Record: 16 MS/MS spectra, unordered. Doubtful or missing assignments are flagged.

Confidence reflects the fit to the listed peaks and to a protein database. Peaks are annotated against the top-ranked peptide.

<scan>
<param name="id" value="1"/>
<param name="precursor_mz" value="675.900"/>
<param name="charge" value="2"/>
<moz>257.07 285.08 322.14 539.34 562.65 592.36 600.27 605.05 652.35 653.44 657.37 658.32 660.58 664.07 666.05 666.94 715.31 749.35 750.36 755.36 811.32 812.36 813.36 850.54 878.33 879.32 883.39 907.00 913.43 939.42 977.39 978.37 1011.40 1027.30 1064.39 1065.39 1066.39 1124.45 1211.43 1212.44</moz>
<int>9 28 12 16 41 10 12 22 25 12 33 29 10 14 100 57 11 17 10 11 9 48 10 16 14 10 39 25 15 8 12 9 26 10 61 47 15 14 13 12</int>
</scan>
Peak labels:
* 592.36 = y5
* 755.36 = y6 +Y
* 812.36 = y7 +G
* 883.39 = y8 +A
* 1011.40 = y9 +Q
* 1124.45 = y10 +I
* 562.65 = y10²⁺
* 539.34 = b5
* 322.14 = b3-H2O
* 813.36 = y7 M+1
Top candidate: LLIQAGYDVNIK[Label:2H(4)]
Match probability: 0.99
Could also be: n/a
Matched intensity: 25%
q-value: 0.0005
Taxon: Homo sapiens

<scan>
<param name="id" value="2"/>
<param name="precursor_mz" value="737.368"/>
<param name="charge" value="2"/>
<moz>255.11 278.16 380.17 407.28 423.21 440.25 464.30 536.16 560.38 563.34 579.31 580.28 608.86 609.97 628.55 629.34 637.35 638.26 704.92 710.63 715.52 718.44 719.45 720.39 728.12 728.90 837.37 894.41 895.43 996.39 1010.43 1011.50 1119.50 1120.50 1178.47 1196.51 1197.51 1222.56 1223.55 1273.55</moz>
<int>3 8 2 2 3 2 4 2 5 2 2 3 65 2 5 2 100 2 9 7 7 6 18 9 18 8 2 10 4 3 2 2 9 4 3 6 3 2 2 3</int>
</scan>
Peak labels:
* 278.16 = y2 +PR[Label:13C(6)]
* 464.30 = y4 +SV
* 579.31 = y5 +D
* 894.41 = y8 +GEE
* 1119.50 = y10 +PQ
* 560.38 = y10²⁺
* 608.86 = y11²⁺ +P
* 1273.55 = y12 +G
* 580.28 = b6
* 637.35 = b7 +G
* 895.43 = b9 +EE
* 1010.43 = b10 +D
* 1196.51 = b12 +SV
* 563.34 = b6-NH3
* 1178.47 = b12-H2O
* 728.12 = parent-H2O²⁺
* 638.26 = b7 M+1
* 1011.50 = b10 M+1
* 1120.50 = y10 M+1
* 1197.51 = b12 M+1
Top candidate: SLGPPQGEEDSVPR[Label:13C(6)]
Match probability: 0.99
Could also be: n/a
Matched intensity: 73%
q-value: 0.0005
Taxon: Homo sapiens

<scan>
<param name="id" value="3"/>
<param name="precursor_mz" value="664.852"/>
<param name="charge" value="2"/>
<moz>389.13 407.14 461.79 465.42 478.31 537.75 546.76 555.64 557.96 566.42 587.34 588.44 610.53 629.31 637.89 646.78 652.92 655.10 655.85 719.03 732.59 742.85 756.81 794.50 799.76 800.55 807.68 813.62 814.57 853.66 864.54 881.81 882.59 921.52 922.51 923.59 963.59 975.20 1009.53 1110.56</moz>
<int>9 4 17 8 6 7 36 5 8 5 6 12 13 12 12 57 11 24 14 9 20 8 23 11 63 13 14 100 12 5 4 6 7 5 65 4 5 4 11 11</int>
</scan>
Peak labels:
* 478.31 = y4
* 922.51 = y8
* 461.79 = y8²⁺
* 1009.53 = y9 +S
* 1110.56 = y10 +T
* 407.14 = b4
* 546.76 = y10-H2O²⁺
* 389.13 = b4-H2O
* 655.85 = parent-H2O²⁺
* 923.59 = y8 M+1
Top candidate: MSTSPEAFLALR[Label:13C(6)]
Match probability: 0.60
Could also be: n/a

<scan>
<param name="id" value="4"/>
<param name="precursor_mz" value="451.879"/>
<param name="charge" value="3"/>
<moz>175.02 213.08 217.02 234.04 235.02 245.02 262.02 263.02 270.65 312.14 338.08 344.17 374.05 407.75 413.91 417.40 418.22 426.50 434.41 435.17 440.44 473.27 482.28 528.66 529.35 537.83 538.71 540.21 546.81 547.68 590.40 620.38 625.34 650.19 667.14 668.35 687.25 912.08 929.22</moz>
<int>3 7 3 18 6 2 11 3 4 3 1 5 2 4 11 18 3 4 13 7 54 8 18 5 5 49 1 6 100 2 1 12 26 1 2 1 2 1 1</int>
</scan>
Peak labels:
* 175.02 = y1 +R
* 312.14 = y2 +H
* 213.08 = y3²⁺ +L
* 540.21 = y4 +N[Deamidated]
* 270.65 = y4²⁺
* 687.25 = y5 +F
* 344.17 = y5²⁺
* 417.40 = y6²⁺ +F
* 482.28 = y7²⁺ +E
* 546.81 = y8²⁺ +E
* 620.38 = y9²⁺ +F
* 413.91 = y9³⁺
* 262.02 = b2 +NF
* 667.14 = b5 +EEF
* 407.75 = b6²⁺ +F
* 929.22 = b7 +N[Deamidated]
* 473.27 = y7-H2O²⁺
* 537.83 = y8-H2O²⁺
* 234.04 = a2
Top candidate: NFEEFFN[Deamidated]LHR
Match probability: 0.98
Could also be: n/a
Matched intensity: 66%
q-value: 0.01
Taxon: Homo sapiens

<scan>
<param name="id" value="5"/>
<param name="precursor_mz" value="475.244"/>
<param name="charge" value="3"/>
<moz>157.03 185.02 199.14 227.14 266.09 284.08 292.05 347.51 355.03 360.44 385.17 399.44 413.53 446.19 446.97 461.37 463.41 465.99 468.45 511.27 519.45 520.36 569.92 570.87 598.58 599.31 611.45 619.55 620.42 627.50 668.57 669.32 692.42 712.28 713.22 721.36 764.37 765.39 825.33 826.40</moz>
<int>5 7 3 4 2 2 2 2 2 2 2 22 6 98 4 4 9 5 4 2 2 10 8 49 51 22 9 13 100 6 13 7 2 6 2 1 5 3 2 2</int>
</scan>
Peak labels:
* 825.33 = y6
* 520.36 = y8²⁺ +TL
* 570.87 = y9²⁺ +T
* 620.42 = y10²⁺ +V
* 668.57 = y11²⁺ +P
* 446.19 = y11³⁺
* 185.02 = b2 +SP
* 284.08 = b3 +V
* 599.31 = b6 +TTL
* 611.45 = y10-H2O²⁺
* 157.03 = a2
Top candidate: SPVTTLLEC[Carbamidomethyl]MHK[Label:13C(6)15N(2)]
Match probability: 0.99
Could also be: n/a
Matched intensity: 64%
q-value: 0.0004
Taxon: Homo sapiens

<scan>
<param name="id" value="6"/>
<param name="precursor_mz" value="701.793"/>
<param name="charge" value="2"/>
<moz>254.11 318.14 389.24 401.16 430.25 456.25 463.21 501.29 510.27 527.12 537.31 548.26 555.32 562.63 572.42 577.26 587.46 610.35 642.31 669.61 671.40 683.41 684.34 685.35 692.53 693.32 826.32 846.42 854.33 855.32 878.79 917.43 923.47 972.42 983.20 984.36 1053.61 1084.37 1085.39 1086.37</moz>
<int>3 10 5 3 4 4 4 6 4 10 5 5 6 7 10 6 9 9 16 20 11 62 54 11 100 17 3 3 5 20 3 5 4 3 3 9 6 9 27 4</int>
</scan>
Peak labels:
* 463.21 = y3 +QC[Carbamidomethyl]R
* 577.26 = y4 +N
* 855.32 = y6 +YN[Deamidated]
* 984.36 = y7 +E
* 1085.39 = y8 +T
* 318.14 = b3 +M[Oxidation]GI
* 548.26 = b5 +TE
* 826.32 = b7 +YN[Deamidated]
* 401.16 = b4-H2O
* 923.47 = b8-NH3
* 692.53 = parent-H2O²⁺
* 1086.37 = y8 M+1
Top candidate: M[Oxidation]GITEYN[Deamidated]NQC[Carbamidomethyl]R
Match probability: 0.95
Could also be: n/a
Matched intensity: 38%
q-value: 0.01
Taxon: Homo sapiens

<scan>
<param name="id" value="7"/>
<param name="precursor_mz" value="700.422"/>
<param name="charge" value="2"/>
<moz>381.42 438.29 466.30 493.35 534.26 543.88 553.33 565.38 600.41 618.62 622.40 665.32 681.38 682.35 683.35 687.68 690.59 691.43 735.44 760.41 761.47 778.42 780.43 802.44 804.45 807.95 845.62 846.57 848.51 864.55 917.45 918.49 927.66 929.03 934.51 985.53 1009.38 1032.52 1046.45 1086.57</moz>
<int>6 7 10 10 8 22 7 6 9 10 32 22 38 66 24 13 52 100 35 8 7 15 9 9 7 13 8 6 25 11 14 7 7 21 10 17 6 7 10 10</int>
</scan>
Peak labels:
* 466.30 = y4
* 565.38 = y5 +V
* 622.40 = y6 +G
* 735.44 = y7 +L
* 848.51 = y8 +L
* 985.53 = y9 +H
* 493.35 = y9²⁺
* 1086.57 = y10 +T
* 543.88 = y10²⁺
* 600.41 = y11²⁺ +I
* 665.32 = b6
* 778.42 = b7 +L
* 934.51 = b9 +GV
* 534.26 = b5-H2O
* 760.41 = b7-H2O
* 691.43 = parent-H2O²⁺
Top candidate: EAITHLLGVALTR[Label:13C(6)]
Match probability: 0.99
Could also be: n/a
Matched intensity: 48%
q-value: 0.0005
Taxon: Homo sapiens

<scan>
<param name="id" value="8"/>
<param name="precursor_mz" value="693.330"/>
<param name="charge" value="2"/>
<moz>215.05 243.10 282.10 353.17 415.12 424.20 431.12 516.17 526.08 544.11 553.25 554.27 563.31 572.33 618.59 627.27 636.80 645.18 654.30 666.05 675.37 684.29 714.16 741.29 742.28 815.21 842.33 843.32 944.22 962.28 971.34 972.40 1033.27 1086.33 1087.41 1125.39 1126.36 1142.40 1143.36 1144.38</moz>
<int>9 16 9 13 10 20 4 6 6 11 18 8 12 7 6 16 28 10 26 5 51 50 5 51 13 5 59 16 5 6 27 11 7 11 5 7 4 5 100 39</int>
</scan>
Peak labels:
* 353.17 = y3 +ATR[Label:13C(6)]
* 424.20 = y4 +A
* 553.25 = y5 +E
* 654.30 = y6 +T
* 741.29 = y7 +S
* 842.33 = y8 +T
* 971.34 = y9 +E
* 1143.36 = y11 +GD
* 572.33 = y11²⁺
* 636.80 = y12²⁺ +E
* 243.10 = b2 +IE
* 415.12 = b4 +GD
* 544.11 = b5 +E
* 645.18 = b6 +T
* 962.28 = b9 +STE
* 1033.27 = b10 +A
* 1125.39 = y11-H2O
* 563.31 = y11-H2O²⁺
* 526.08 = b5-H2O
* 627.27 = b6-H2O
* 714.16 = b7-H2O
* 815.21 = b8-H2O
* 944.22 = b9-H2O
* 215.05 = a2
* 516.17 = a5
* 282.10 = y2 or b3-H2O
* 1086.33 = y10 or b11-H2O
* 684.29 = parent-H2O²⁺
* 554.27 = y5 M+1
* 742.28 = y7 M+1
* 843.32 = y8 M+1
* 972.40 = y9 M+1
* 1144.38 = y11 M+1
Top candidate: IEGDETSTEAATR[Label:13C(6)]
Match probability: 0.99
Could also be: n/a
Matched intensity: 89%
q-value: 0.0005
Taxon: Homo sapiens

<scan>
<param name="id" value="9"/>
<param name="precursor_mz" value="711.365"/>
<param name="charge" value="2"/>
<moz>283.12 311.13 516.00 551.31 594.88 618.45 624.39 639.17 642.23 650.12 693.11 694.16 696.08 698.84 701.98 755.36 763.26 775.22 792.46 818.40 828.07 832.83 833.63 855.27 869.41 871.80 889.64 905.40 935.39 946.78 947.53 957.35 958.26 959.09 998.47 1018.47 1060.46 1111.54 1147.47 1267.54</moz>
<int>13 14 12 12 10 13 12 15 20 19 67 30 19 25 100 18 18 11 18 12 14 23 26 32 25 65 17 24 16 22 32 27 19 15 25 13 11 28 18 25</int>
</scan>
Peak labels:
* 642.23 = y5
* 755.36 = y6 +L
* 869.41 = y7 +N
* 998.47 = y8 +E
* 1111.54 = y9 +L
* 311.13 = b2 +FY
* 1267.54 = b10
* 763.26 = b6-NH3
* 283.12 = a2
* 701.98 = parent-H2O²⁺
Top candidate: FYLENLEQMVK[Label:13C(6)15N(2)]
Match probability: 0.99
Could also be: n/a
Matched intensity: 31%
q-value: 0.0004
Taxon: Homo sapiens

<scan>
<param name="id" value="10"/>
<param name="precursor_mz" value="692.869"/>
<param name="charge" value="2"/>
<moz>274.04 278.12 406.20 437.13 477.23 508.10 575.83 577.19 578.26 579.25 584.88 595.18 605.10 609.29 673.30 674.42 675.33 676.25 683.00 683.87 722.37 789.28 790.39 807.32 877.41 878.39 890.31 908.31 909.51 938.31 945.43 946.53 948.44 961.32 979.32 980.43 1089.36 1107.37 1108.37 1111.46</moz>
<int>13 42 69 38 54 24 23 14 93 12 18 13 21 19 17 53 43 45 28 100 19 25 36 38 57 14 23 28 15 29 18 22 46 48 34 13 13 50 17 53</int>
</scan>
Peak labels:
* 278.12 = y2 +PR[Label:13C(6)]
* 406.20 = y3 +Q
* 477.23 = y4 +A
* 578.26 = y5 +T
* 790.39 = y7 +VL
* 877.41 = y8 +S
* 948.44 = y9 +A
* 1111.46 = y10 +Y
* 274.04 = b2 +C[Carbamidomethyl]L
* 437.13 = b3 +Y
* 508.10 = b4 +A
* 595.18 = b5 +S
* 807.32 = b7 +VL
* 908.31 = b8 +T
* 979.32 = b9 +A
* 1107.37 = b10 +Q
* 673.30 = y6-H2O
* 577.19 = b5-H2O
* 676.25 = b6-H2O
* 789.28 = b7-H2O
* 890.31 = b8-H2O
* 1089.36 = b10-H2O
* 683.87 = parent-H2O²⁺
* 579.25 = y5 M+1
* 878.39 = y8 M+1
* 909.51 = b8 M+1
* 980.43 = b9 M+1
* 1108.37 = b10 M+1
Top candidate: C[Carbamidomethyl]LYASVLTAQPR[Label:13C(6)]
Match probability: 0.99
Could also be: n/a
Matched intensity: 74%
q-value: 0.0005
Taxon: Homo sapiens

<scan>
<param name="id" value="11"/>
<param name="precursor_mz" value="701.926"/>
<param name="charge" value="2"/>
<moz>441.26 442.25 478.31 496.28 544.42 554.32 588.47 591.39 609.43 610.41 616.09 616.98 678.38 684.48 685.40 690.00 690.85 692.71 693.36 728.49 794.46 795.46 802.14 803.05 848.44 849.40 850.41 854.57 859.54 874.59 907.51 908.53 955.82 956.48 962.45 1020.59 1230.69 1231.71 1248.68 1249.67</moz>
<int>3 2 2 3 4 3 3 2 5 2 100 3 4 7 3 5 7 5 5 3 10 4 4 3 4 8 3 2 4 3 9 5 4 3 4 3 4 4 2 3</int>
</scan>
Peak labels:
* 544.42 = y4
* 794.46 = y6 +SY
* 907.51 = y7 +L
* 1020.59 = y8 +L
* 616.09 = y10²⁺ +PL
* 496.28 = b5
* 609.43 = b6 +L
* 859.54 = b8 +SY
* 1248.68 = b11 +YLI
* 478.31 = b5-H2O
* 591.39 = b6-H2O
* 678.38 = b7-H2O
* 610.41 = b6 M+1
* 795.46 = y6 M+1
* 908.53 = y7 M+1
Top candidate: TAPLLLSYYLIK[Label:13C(6)15N(2)]
Match probability: 0.99
Could also be: n/a
Matched intensity: 62%
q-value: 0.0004
Taxon: Homo sapiens

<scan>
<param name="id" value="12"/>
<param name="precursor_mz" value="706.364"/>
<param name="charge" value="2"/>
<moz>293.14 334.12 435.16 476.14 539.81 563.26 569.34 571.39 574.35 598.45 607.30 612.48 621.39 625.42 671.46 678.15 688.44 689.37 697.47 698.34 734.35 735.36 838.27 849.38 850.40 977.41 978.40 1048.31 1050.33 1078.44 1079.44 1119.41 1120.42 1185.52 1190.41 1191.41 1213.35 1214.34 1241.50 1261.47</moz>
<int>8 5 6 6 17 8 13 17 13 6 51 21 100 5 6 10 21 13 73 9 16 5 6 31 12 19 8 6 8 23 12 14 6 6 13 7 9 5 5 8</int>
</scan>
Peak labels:
* 293.14 = y3 +AAK[Label:2H(4)]
* 574.35 = y6 +PLA
* 734.35 = y7 +C[Carbamidomethyl]
* 849.38 = y8 +D
* 977.41 = y9 +Q
* 1078.44 = y10 +T
* 539.81 = y10²⁺
* 1241.50 = y11 +Y
* 621.39 = y11²⁺
* 334.12 = b3 +AVY
* 435.16 = b4 +T
* 563.26 = b5 +Q
* 678.15 = b6 +D
* 838.27 = b7 +C[Carbamidomethyl]
* 1048.31 = b9 +PL
* 1119.41 = b10 +A
* 1190.41 = b11 +A
* 1261.47 = b12 +A
* 697.47 = parent-H2O²⁺
* 735.36 = y7 M+1
* 850.40 = y8 M+1
* 978.40 = y9 M+1
* 1079.44 = y10 M+1
* 1120.42 = b10 M+1
* 1191.41 = b11 M+1
Top candidate: AVYTQDC[Carbamidomethyl]PLAAAK[Label:2H(4)]
Match probability: 0.99
Could also be: n/a
Matched intensity: 69%
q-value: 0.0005
Taxon: Homo sapiens

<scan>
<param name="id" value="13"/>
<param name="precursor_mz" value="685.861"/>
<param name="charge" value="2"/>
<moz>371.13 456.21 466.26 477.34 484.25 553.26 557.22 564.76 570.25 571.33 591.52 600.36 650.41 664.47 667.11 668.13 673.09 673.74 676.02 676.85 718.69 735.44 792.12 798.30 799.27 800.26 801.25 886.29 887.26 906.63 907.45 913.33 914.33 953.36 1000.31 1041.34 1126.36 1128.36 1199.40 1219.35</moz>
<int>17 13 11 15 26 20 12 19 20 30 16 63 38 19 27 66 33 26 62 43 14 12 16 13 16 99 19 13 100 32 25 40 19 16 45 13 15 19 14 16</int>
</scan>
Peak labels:
* 800.26 = y6
* 887.26 = y7 +S
* 1000.31 = y8 +I
* 557.22 = y9²⁺ +I
* 371.13 = b4
* 484.25 = b5 +I
* 571.33 = b6 +S
* 466.26 = b5-H2O
* 553.26 = b6-H2O
* 456.21 = a5
* 801.25 = y6 M+1
Top candidate: GSIIISPC[Carbamidomethyl]VVC[Carbamidomethyl]R[Label:13C(6)15N(4)]
Match probability: 0.85
Could also be: n/a
Matched intensity: 35%
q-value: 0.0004
Taxon: Homo sapiens

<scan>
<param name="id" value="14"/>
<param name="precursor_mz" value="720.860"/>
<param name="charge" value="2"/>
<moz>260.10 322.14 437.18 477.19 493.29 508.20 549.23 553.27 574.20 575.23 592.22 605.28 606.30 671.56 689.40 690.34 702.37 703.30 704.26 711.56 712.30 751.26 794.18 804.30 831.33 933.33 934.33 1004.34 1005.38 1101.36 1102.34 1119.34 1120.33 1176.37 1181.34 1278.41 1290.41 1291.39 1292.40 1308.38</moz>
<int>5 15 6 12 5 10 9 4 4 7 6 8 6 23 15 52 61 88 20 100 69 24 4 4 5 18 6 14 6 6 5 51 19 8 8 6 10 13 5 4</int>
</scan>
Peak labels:
* 322.14 = y3 +GNK[Label:2H(4)]
* 437.18 = y4 +D
* 508.20 = y5 +A
* 751.26 = y7 +NE
* 1181.34 = y11
* 1278.41 = y12 +P
* 260.10 = b2 +R[Label:13C(6)]P
* 575.23 = b5 +AML
* 690.34 = b6 +D
* 804.30 = b7 +N
* 933.33 = b8 +E
* 1004.34 = b9 +A
* 1119.34 = b10 +D
* 1176.37 = b11 +G
* 1290.41 = b12 +N
* 1101.36 = b10-H2O
* 711.56 = parent-H2O²⁺
* 934.33 = b8 M+1
* 1005.38 = b9 M+1
* 1120.33 = b10 M+1
Top candidate: R[Label:13C(6)]PAMLDNEADGNK[Label:2H(4)]
Match probability: 0.99
Could also be: n/a
Matched intensity: 51%
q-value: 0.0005
Taxon: Homo sapiens

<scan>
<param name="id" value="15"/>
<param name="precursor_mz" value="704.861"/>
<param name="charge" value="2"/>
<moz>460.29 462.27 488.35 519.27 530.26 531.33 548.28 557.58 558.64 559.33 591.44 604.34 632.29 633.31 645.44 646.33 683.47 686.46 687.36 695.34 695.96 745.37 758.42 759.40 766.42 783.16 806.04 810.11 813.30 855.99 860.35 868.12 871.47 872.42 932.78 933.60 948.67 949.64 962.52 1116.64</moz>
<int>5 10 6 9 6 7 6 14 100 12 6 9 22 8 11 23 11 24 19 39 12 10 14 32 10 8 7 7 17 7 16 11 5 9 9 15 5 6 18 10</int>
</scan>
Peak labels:
* 460.29 = y3 +FQR[Label:13C(6)15N(4)]
* 531.33 = y4 +A
* 646.33 = y5 +D
* 759.40 = y6 +L
* 872.42 = y7 +I
* 1116.64 = y9 +PF
* 558.64 = y9²⁺
* 949.64 = b8
* 519.27 = b4-H2O
* 632.29 = b5-H2O
* 745.37 = b6-H2O
* 860.35 = b7-H2O
* 695.96 = parent-H2O²⁺
* 633.31 = b5-H2O M+1
Top candidate: EYPFILDAFQR[Label:13C(6)15N(4)]
Match probability: 0.99
Could also be: n/a
Matched intensity: 47%
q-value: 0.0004
Taxon: Homo sapiens

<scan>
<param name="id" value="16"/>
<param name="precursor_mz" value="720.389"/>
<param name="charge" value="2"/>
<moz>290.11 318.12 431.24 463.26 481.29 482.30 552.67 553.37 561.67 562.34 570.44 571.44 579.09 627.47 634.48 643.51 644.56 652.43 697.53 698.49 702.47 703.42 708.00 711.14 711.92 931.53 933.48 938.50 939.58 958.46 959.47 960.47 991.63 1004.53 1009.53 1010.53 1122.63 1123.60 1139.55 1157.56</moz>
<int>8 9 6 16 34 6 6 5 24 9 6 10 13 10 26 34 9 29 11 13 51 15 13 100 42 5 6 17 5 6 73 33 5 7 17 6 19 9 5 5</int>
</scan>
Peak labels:
* 481.29 = y4
* 938.50 = y8
* 1009.53 = y9 +A
* 1122.63 = y10 +L
* 561.67 = y10²⁺
* 627.47 = y11²⁺ +M
* 318.12 = b2 +WM
* 431.24 = b3 +L
* 959.47 = b8
* 1157.56 = b10 +PT
* 643.51 = b11²⁺ +Q
* 463.26 = y4-H2O
* 991.63 = y9-H2O
* 1139.55 = b10-H2O
* 290.11 = a2
* 931.53 = a8
* 711.14 = parent-H2O²⁺
* 482.30 = y4 M+1
* 939.58 = y8 M+1
* 960.47 = b8 M+1
* 1010.53 = y9 M+1
* 1123.60 = y10 M+1
Top candidate: WMLAGR[Label:13C(6)15N(4)]PHPTQK[Label:13C(6)15N(2)]
Match probability: 0.99
Could also be: n/a
Matched intensity: 62%
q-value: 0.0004
Taxon: Homo sapiens

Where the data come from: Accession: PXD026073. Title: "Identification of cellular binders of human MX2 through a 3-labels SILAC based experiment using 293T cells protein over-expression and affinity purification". The sample is from Homo sapiens. The peptides result from digestion with trypsin. The instrument used was LTQ Orbitrap Velos. Low-resolution MS/MS; allow 0.5 m/z on fragment masses.